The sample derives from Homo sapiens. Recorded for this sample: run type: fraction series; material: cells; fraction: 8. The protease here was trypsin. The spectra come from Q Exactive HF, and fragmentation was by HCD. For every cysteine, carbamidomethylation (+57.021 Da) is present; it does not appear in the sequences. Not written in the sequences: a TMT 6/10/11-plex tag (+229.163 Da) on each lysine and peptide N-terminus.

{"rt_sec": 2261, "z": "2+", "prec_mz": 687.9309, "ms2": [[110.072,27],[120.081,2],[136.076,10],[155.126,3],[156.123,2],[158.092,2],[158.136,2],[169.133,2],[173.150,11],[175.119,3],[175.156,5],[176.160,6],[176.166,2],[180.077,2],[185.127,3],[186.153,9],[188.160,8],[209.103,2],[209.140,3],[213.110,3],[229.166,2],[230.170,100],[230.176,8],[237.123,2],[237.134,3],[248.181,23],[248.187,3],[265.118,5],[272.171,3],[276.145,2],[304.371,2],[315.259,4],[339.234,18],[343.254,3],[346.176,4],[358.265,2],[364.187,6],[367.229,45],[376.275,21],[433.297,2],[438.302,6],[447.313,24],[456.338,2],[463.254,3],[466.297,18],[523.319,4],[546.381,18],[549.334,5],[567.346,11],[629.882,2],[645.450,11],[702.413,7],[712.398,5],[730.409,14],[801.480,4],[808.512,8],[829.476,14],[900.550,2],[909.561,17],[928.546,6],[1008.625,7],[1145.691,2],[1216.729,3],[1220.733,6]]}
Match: HVTYVVAK
Confidence: 99%
Lower-ranked matches: none found
Modifications: only the fixed ones; Chemical formula: C59[13C]8H109N13[15N]2O15; Theoretical neutral mass: 1373.8437 Da; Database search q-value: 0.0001; From protein: pre-rRNA 2'-O-ribose RNA methyltransferase FTSJ3 (FTSJ3, Q8IY81); Protein positions: 797-804; Species: Homo sapiens; Precursor neutral mass: 1373.847 Da; Residues whose order the peaks leave open: none
Fragment assignments: 376.275 y1; 447.313 y2; 546.381 y3; 645.450 y4; 808.512 y5; 909.561 y6; 1008.625 y7; 367.229 b1; 466.297 b2; 567.346 b3; 730.409 b4; 829.476 b5; 928.546 b6; 358.265 y1-18; 549.334 b3-18; 712.398 b4-18; 339.234 a1; 438.302 a2; 702.413 a4; 801.480 a5; 900.550 a6; 237.123 internal TY-28; 265.118 internal TY; 346.176 internal VTY-18; 364.187 internal VTY; 463.254 internal VTYV; 110.072 immonium H; 136.076 immonium Y; 230.170 intact tag